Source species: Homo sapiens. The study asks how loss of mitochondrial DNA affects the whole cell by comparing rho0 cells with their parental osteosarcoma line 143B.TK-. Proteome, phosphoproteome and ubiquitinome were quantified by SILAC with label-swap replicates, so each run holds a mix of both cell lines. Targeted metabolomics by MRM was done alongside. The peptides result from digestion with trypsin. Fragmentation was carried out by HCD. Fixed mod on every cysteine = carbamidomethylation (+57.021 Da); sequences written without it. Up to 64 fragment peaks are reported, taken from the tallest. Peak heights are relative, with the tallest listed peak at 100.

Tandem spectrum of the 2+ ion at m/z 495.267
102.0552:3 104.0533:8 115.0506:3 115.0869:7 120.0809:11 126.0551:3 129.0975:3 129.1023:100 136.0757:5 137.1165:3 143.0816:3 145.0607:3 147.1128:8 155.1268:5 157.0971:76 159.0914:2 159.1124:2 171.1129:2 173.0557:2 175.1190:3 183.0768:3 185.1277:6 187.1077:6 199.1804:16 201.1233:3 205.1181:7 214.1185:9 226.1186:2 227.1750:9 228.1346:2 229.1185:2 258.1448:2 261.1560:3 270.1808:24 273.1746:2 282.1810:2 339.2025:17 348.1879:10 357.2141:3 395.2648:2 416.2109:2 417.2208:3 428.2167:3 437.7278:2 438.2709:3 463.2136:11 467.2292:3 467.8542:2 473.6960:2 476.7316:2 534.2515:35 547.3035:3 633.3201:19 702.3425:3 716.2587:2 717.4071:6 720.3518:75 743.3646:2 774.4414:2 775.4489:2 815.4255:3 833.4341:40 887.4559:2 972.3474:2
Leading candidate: (+43.01)-ILSVADSNK (confidence 99%)
PTMs: carbamylation on the N-terminus
Formula: C41H72N12O16
Theoretical neutral mass: 988.5189 Da
Share of listed intensity explained: 74%
Protein: Plastin-1 (PLS1, Q14651)
Order taken from the database: none
Matched peaks:
129.1023,a1
147.1128,y1
157.0971,b1
159.1124,internal SV-CO
171.1129,internal VA
187.1077,internal SV
201.1233,internal LS
258.1448,internal SVA
261.1560,y2
270.1808,b2
339.2025,b3-H2O
348.1879,y3
357.2141,b3
417.2208,y8 2+
438.2709,b4-H2O
463.2136,y4
534.2515,y5
633.3201,y6
702.3425,y7-H2O
720.3518,y7
815.4255,y8-H2O
833.4341,y8